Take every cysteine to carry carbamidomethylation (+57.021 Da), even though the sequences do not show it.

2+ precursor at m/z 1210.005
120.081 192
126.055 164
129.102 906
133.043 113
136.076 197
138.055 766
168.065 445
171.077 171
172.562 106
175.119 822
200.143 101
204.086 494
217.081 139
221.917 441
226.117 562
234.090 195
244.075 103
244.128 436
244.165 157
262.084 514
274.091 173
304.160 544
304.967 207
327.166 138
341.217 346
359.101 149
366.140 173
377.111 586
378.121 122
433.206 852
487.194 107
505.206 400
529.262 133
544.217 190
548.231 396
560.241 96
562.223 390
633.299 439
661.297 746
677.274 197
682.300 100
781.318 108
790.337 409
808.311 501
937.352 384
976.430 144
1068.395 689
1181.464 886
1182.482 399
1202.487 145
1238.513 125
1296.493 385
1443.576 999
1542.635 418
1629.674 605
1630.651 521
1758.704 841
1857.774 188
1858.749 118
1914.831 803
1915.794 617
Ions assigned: {"y1 +R": 175.119, "y2 +E": 304.160, "y3 +E": 433.206, "y4 +D": 548.231, "y5 +E": 677.274, "y6 +M": 808.311, "y7 +E": 937.352, "y8 +M": 1068.395, "y9 +I": 1181.464, "y10 +D": 1296.493, "y11 +F": 1443.576, "y12 +V": 1542.635, "y13 +S": 1629.674, "y14 +E": 1758.704, "y15 +V": 1857.774, "y16 +G": 1914.831, "b2 +CT": 262.084, "b3 +D": 377.111, "b4 +K": 505.206, "b5 +G": 562.223, "b6 +V": 661.297, "b7 +E": 790.337, "b9 +SV": 976.430, "b11 +FD": 1238.513, "b2-H2O": 244.075, "b3-H2O": 359.101, "b4-H2O": 487.194, "b5-H2O": 544.217, "a1": 133.043, "a2": 234.090, "a6": 633.299, "internal TD": 217.081, "internal DK": 244.128, "immonium F": 120.081}
Best hit: CTDKGVESVFDIMEMEDEER (99%)
Explained intensity: 65%
Bonds covered: 18 of 19
Source protein: U5 small nuclear ribonucleoprotein 200 kDa helicase (Snrnp200, Q6P4T2)
Protein's organism: Mus musculus
Precursor neutral mass: 2417.995 Da

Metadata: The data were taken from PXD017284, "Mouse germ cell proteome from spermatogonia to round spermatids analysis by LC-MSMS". The sample was obtained from Mus musculus. Experimental condition: material: male germ cells; fraction: fraction 1. Digestion enzyme: trypsin. Run on Q Exactive HF, fragmented with HCD.